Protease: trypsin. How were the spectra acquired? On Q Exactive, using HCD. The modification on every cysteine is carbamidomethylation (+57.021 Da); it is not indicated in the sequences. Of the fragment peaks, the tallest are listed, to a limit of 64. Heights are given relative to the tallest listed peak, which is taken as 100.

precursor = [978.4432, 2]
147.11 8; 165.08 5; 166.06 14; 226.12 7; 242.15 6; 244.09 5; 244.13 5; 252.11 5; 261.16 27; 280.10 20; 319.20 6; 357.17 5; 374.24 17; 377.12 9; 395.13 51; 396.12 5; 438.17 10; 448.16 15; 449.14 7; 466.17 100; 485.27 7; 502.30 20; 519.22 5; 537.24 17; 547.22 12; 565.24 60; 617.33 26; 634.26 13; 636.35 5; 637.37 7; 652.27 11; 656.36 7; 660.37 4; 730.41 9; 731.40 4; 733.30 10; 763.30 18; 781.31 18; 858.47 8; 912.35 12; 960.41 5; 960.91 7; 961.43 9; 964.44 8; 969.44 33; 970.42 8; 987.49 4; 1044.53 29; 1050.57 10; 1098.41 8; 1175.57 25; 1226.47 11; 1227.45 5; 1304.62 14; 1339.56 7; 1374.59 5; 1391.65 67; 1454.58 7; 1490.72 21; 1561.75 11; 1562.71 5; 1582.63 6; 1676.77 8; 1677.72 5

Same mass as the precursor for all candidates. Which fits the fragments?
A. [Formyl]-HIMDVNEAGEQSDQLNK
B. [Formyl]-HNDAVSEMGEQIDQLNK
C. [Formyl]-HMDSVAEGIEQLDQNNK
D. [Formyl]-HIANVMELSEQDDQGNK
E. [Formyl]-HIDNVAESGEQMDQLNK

(B)
Matched b and y ions: 10 for A, 27 for B, 3 for C, 4 for D and 11 for E.

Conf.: 90%
Labelled peaks:
y1: 147.11
b1: 166.06
internal-QI: 242.15
y2-NH3: 244.13
y2: 261.16
b2: 280.10
y3: 374.24
b3-H2O: 377.12
b3: 395.13
a4: 438.17
b4-H2O: 448.16
b4-NH3: 449.14
b4: 466.17
y4-NH3: 485.27
y4: 502.30
a5: 537.24
b5-H2O: 547.22
b5: 565.24
y5: 617.33
b6-H2O: 634.26
b6: 652.27
y6: 730.41
b7-H2O: 763.30
b7: 781.31
y7: 858.47
b8: 912.35
prec-H2O²⁺: 969.44
y9: 1044.53
b10: 1098.41
y10: 1175.57
b11: 1226.47
y11: 1304.62
b12: 1339.56
y12: 1391.65
b13: 1454.58
y13: 1490.72
y14: 1561.75
b14: 1582.63
y15: 1676.77
b15-H2O: 1677.72